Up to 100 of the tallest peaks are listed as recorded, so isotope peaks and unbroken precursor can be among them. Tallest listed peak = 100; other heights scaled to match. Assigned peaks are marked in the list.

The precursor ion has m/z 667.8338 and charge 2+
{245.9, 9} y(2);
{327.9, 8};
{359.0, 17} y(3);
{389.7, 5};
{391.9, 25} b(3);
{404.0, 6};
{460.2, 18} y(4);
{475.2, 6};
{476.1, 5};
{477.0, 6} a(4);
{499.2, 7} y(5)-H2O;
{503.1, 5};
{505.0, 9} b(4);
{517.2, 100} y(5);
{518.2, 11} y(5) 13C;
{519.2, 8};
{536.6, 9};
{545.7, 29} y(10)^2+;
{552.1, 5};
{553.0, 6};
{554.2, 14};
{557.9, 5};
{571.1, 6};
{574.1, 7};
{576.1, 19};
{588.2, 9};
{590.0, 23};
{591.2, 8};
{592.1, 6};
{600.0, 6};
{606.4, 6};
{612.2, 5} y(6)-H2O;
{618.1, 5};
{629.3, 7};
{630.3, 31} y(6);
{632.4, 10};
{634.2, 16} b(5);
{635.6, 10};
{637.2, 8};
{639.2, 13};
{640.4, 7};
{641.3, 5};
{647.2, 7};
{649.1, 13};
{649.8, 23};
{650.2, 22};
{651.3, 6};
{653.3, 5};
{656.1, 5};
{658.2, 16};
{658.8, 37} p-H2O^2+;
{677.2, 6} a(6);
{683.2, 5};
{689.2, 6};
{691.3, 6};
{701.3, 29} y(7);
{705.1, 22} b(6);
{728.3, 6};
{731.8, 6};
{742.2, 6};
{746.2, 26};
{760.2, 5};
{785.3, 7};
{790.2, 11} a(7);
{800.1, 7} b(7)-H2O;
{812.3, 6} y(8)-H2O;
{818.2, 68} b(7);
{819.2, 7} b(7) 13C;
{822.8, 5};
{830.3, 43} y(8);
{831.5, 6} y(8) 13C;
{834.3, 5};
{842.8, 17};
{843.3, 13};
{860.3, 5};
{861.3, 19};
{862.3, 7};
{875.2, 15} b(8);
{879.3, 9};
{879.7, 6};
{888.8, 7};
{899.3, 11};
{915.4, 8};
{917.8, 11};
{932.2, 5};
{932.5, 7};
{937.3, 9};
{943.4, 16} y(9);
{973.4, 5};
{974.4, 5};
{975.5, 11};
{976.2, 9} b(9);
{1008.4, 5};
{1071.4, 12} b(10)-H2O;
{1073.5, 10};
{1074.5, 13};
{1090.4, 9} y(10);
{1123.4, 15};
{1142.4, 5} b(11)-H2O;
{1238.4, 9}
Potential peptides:
  DEM[+15.9949]IEALGTIAR - 0.99
Modified residues: oxidation on M3 | Theoretical neutral mass: 1333.6548 Da | Intensity explained: 49% | Observed mass: 1333.653 Da | Order not shown by the fragments: D1-E2, A11-R12

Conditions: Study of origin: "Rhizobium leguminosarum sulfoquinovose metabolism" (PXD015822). The specimen is from Rhizobium cf. leguminosarum. Experimental condition: material: whole cell lysate; treatment: sulfoquinovose. For digestion, trypsin was used. The spectra come from LTQ Orbitrap Elite, and fragmentation was by CID. Fragment masses are of low resolution, good to about 0.5 m/z.